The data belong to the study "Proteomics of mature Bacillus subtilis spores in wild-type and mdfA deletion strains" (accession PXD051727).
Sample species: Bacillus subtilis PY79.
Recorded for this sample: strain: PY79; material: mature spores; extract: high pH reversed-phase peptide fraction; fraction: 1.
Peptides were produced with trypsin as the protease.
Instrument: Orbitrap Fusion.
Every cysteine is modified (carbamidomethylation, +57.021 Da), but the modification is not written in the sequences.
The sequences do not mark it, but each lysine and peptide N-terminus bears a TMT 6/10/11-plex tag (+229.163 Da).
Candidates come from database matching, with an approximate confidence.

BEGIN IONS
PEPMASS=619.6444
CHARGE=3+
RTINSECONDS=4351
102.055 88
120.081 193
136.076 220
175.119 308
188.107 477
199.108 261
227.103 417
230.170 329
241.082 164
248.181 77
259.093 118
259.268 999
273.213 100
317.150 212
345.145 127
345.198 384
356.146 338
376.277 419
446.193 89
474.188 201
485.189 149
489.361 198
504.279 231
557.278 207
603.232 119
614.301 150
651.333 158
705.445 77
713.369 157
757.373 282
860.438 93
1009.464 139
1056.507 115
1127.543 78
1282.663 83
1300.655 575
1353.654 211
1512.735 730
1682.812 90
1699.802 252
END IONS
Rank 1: DPDGVFVLSGDSLER plus a sodium ion in place of a proton (+21.982 Da), site not determined
Chance of being right: 90%
Source protein: GTPase Obg (obg, P20964) | Protein positions: 363-377 | Measured neutral mass: 1855.911 Da
Peak annotations:
- immonium E, 102.06
- immonium F, 120.08
- y1, 175.12
- tag ion, 230.17
- b1, 345.20
- y4, 504.28
- b3, 557.28
- b4, 614.30
- b5, 713.37
- b6, 860.44
- y10-NH3, 1127.54
- y12, 1300.66
- b11, 1353.65
- y14, 1512.74
- b14, 1682.81